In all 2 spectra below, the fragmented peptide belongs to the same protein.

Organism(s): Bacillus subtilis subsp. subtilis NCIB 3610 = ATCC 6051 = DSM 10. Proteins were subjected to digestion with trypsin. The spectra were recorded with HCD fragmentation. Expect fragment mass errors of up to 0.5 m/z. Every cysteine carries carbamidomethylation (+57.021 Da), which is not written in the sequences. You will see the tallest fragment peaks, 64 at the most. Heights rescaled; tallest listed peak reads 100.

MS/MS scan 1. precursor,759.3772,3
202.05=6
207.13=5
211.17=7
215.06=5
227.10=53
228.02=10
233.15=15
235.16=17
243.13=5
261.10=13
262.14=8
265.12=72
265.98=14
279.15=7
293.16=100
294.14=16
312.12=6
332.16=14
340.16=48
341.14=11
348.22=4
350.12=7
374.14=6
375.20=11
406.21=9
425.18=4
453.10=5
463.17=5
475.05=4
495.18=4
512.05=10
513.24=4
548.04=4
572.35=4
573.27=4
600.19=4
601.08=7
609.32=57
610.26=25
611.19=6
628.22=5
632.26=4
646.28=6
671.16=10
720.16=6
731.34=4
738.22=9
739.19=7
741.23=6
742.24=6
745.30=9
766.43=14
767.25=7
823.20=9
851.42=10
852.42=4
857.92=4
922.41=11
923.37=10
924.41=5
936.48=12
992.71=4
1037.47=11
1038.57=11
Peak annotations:
y2 262.14
y3 375.20
y5 609.32
y6 738.22
y7 851.42
y8 922.41
y9 1037.47
y13^2 766.43
y14^2 823.20
y17^2 992.71
b2 293.16
b3 406.21
b5 632.26
b6 745.30
y4-NH3 495.18
a2 265.12
y5+i 610.26
y7+i 852.42
Top hit: YELPELPYAYDALEPHIDK
Probability correct: 0.99

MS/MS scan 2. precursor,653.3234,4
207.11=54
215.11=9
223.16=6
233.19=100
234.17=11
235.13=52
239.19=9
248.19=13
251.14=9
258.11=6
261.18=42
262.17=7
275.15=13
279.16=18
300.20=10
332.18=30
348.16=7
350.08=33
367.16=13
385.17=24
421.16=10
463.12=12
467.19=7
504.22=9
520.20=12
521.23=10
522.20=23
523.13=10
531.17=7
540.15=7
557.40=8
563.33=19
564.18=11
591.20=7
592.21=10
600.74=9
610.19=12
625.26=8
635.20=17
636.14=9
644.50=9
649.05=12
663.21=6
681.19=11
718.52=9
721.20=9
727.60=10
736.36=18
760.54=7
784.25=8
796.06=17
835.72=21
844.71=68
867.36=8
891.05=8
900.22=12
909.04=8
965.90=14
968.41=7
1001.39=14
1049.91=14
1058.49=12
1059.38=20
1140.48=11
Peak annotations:
y2 248.19
y3 385.17
y4 522.20
y5 635.20
y6 736.36
y7 867.36
y8 968.41
y12^2 727.60
y13^2 796.06
y13^3 531.17
y14^2 844.71
y15^2 909.04
y16^2 965.90
y17^2 1001.39
y18^2 1058.49
y19^3 760.54
y20^3 784.25
b2 261.18
b3 332.18
b5 610.19
b6 681.19
y3-H2O 367.16
y4-H2O 504.22
b5-H2O 592.21
b6-H2O 663.21
a2 233.19
a4 467.19
y19^2 or b10-NH3 1140.48
precursor-H2O^4 649.05
y4+i 523.13
Top hit: PYAYDALEPHIDKETMTIHHTK
Probability correct: 0.99

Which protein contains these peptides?
Superoxide dismutase [Mn] (sodA, P54375).

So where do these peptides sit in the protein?
YELPELPYAYDALEPHIDK (3-21), PYAYDALEPHIDKETMTIHHTK (9-30).

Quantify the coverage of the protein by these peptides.
Covered: 28 of 202 residues = 14%.